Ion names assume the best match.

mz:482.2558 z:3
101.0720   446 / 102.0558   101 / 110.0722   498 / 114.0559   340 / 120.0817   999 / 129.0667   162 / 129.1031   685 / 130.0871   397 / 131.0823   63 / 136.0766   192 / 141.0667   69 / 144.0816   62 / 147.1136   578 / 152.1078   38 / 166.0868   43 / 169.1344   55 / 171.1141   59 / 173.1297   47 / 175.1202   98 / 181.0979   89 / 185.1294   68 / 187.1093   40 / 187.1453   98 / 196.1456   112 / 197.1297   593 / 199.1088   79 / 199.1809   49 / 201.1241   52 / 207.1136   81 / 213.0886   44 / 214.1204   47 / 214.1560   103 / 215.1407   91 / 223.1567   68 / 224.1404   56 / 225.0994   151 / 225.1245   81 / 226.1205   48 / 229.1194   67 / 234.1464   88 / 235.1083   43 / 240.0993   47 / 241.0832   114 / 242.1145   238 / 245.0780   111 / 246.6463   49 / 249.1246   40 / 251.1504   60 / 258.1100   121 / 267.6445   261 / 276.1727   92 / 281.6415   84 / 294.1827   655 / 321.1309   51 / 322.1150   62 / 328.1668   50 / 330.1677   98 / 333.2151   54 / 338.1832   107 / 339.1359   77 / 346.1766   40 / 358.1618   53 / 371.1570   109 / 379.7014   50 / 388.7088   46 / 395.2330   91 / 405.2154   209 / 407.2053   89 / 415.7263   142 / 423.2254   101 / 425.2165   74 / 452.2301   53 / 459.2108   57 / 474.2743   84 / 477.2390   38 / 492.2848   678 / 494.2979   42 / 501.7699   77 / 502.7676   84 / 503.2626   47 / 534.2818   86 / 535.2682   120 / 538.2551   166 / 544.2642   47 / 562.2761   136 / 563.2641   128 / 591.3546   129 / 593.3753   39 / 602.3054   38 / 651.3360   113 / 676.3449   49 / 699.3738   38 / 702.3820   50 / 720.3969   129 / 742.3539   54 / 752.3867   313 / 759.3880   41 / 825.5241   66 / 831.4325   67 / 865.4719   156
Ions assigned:
y1 147.1136
y2 294.1827
y3 423.2254
y4 538.2551
y5 651.3360
y6 752.3867
y7 865.4719
y8^2+ 501.7699
y10^2+ 602.3054
y1-H2O 129.1031
y1-NH3 130.0871
y2-H2O 276.1727
y3-H2O 405.2154
b2-H2O 224.1404
b2-NH3 225.1245
b3-H2O 338.1832
b4-H2O 425.2165
b5-H2O 562.2761
b5-NH3 563.2641
b5-H2O^2+ 281.6415
b6-NH3 676.3449
b7-H2O^2+ 388.7088
b9-H2O^2+ 502.7676
a1 101.0720
a2 214.1560
internal IT-CO 187.1453
internal IT-H2O 197.1297
internal LD-CO 201.1241
internal IT 215.1407
internal HI-CO 223.1567
internal SH 225.0994
internal LD 229.1194
internal DE 245.0780
internal HI 251.1504
internal TLD 330.1677
internal LDE 358.1618
internal LNSH 452.2301
internal TLDE 459.2108
imm E 102.0558
imm H 110.0722
imm F 120.0817
Possible peptides:
1. QLNSHITLDEFK - 99%
Elemental formula: C64H101N17O21 | Theoretical neutral mass: 1443.7358 Da | Precursor mass error: +6.8 ppm | Matched intensity: 60% | Cleavages seen: 9 of 11 | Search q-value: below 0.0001 | Source protein: Cox15p (COX15, A0A1D8PPE8) | Residues whose order the peaks leave open: Q1-L2, N3-S4

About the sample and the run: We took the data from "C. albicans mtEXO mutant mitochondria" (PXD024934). The biological material was derived from Candida albicans. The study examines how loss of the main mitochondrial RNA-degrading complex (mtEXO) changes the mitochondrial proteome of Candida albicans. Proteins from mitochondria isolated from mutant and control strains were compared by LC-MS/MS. Experimental condition: material: isolated mitochondria; extract: FASP trypsin digest. Digestion of the proteins employed trypsin. Peptides were fragmented with HCD and the spectra were recorded on LTQ Orbitrap Elite.